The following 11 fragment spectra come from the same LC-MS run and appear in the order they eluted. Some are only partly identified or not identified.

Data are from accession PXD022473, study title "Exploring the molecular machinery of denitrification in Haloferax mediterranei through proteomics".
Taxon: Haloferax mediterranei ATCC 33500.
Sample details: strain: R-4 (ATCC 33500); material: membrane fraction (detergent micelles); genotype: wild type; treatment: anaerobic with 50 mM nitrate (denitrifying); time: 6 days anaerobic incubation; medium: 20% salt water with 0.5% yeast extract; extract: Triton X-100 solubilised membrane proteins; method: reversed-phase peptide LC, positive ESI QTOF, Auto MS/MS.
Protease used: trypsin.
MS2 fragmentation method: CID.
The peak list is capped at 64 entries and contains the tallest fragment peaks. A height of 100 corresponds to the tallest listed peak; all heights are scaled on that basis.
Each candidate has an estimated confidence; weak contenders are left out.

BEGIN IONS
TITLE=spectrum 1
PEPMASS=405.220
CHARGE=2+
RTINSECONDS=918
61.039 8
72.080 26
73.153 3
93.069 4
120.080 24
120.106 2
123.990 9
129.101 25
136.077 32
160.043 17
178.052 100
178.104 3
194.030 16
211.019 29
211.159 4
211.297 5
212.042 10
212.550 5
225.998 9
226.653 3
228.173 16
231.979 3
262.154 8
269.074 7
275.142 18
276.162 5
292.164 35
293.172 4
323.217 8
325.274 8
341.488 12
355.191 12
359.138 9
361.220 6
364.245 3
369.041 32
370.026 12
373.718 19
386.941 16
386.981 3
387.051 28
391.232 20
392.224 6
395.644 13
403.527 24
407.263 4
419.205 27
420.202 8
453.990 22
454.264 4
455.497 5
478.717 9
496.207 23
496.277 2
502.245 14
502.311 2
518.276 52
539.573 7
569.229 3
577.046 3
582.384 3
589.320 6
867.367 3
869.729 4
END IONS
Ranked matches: no reliable match

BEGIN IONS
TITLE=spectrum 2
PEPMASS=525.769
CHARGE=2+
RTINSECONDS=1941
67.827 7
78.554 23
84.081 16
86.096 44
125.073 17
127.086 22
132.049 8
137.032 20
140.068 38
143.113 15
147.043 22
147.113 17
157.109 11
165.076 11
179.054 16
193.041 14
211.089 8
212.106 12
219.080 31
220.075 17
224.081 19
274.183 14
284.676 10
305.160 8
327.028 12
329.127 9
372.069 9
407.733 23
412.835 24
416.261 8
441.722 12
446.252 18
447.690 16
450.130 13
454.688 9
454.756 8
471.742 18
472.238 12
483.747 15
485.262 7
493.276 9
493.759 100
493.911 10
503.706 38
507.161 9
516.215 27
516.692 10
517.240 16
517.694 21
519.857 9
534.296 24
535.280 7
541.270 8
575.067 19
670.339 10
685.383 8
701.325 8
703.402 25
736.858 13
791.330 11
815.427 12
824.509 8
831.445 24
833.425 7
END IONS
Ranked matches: unassigned

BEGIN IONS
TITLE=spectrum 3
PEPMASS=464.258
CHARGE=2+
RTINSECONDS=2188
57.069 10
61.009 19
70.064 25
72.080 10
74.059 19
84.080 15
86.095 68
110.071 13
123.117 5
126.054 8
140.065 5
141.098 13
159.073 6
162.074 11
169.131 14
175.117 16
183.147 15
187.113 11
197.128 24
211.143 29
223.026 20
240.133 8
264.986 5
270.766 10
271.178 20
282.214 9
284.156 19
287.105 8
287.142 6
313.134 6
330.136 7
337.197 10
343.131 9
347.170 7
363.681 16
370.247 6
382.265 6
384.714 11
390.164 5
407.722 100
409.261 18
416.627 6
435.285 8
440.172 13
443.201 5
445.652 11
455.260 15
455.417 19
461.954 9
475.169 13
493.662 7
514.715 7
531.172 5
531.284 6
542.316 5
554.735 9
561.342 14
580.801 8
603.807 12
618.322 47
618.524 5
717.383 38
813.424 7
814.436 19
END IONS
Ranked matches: unidentified

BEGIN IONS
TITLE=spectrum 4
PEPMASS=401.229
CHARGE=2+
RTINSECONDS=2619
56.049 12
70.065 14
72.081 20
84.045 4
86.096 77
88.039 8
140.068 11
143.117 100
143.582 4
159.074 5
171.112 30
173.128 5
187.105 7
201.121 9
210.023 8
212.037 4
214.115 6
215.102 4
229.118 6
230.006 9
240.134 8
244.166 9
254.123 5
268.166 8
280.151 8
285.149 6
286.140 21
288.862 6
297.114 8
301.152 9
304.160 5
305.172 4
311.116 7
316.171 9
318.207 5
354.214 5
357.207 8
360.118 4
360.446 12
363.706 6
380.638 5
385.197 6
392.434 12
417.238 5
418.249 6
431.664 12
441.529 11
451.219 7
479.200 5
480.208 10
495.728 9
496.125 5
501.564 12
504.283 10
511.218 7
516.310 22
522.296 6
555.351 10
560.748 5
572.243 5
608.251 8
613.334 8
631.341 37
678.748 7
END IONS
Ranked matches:
  GLDVLER	outside chance
Marked peaks:
- y2, 304.160
- y3, 417.238
- y4, 516.310
- y5, 631.341
- y5²⁺, 316.171
- b2, 171.112
- b3, 286.140
- y5-H2O, 613.334
- y6-H2O²⁺, 363.706
- a2, 143.117
- int(DV-CO), 187.105
- int(LD-CO), 201.121
- int(DV), 215.102
- int(LD), 229.118
- imm. V, 72.081
- imm. E-H2O, 84.045
- imm. L/I, 86.096
- imm. D, 88.039

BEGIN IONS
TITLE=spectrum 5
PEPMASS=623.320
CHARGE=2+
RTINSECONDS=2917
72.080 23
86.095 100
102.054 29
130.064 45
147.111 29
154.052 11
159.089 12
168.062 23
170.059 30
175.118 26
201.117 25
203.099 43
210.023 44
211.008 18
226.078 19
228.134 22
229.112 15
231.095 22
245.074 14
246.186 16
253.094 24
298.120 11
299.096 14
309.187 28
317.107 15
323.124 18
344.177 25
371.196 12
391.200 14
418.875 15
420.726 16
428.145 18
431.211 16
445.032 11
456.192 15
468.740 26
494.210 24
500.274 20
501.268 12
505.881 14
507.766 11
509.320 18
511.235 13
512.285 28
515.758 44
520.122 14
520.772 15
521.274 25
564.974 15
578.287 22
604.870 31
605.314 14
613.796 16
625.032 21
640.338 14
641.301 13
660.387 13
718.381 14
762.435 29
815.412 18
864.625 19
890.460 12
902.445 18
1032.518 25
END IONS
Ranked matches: not identified

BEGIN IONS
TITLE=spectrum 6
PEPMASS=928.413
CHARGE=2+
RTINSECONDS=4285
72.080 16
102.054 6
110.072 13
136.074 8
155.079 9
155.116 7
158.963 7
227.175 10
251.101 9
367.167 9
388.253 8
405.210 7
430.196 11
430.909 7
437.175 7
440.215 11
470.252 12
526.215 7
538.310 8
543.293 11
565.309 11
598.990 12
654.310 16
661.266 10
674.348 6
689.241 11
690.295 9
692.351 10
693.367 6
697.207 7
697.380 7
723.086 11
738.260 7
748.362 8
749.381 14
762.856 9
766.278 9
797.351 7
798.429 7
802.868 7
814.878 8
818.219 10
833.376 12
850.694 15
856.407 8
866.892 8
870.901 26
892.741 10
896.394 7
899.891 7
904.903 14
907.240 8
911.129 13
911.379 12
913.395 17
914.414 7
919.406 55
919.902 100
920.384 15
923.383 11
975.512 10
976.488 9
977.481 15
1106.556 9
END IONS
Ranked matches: none found

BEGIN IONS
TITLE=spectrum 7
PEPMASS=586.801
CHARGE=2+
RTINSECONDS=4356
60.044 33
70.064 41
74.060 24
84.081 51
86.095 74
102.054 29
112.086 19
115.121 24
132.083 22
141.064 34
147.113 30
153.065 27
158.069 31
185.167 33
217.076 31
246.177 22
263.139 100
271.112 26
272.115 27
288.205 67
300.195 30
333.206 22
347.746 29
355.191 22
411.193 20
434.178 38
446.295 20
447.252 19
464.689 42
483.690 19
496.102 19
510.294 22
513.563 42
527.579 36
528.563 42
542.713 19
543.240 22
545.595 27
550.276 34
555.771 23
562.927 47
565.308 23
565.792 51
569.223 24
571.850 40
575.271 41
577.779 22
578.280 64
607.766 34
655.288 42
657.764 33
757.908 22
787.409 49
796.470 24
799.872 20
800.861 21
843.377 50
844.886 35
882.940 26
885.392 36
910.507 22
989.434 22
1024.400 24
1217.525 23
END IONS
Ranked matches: unknown

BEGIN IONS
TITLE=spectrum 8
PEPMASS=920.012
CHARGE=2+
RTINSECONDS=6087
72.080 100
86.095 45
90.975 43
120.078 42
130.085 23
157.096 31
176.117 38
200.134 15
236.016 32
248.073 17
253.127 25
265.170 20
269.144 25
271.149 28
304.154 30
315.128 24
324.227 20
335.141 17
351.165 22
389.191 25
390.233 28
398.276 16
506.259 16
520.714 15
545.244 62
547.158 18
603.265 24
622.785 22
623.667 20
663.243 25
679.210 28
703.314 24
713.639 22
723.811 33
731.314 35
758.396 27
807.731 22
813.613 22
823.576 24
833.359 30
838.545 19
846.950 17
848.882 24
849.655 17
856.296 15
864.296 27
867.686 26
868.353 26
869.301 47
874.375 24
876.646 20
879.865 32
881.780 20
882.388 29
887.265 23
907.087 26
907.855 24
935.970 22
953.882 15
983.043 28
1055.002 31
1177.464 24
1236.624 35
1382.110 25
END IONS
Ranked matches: not identified

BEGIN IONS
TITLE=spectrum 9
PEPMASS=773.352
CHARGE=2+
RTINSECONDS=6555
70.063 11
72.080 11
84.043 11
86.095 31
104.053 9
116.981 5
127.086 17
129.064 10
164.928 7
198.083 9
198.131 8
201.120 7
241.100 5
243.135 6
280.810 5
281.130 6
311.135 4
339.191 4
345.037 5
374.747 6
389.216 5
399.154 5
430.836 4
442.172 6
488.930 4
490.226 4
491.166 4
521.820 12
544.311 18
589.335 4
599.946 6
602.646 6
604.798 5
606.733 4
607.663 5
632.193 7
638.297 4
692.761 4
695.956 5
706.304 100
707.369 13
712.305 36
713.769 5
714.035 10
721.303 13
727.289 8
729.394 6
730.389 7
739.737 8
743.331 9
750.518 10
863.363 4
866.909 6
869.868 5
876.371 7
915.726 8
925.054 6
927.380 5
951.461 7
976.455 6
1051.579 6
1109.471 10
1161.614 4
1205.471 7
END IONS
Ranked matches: unknown

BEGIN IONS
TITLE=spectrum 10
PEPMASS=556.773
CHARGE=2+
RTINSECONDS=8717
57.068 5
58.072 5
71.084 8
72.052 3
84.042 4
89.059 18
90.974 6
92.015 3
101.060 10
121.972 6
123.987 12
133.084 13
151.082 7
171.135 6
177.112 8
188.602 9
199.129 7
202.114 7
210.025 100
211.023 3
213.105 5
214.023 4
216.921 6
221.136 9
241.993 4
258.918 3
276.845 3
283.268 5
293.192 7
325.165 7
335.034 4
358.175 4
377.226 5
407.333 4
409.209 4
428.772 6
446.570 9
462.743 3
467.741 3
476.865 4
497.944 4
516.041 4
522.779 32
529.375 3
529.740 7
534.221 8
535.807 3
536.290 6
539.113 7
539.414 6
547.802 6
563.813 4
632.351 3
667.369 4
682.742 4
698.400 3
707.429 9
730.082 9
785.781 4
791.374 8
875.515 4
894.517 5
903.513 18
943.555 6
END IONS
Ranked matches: no peptide assigned

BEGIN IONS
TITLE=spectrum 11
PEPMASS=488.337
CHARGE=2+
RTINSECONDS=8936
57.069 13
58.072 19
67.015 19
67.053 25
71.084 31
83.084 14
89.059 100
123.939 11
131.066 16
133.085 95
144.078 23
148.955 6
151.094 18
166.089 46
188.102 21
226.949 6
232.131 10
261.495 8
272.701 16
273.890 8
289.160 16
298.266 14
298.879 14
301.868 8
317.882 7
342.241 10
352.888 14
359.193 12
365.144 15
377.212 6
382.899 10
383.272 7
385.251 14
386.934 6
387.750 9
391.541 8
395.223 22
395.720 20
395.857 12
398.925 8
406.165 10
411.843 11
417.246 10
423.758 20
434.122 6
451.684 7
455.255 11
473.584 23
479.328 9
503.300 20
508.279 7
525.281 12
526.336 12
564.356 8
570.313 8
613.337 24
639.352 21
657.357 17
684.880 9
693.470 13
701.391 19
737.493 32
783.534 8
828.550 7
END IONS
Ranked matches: not identified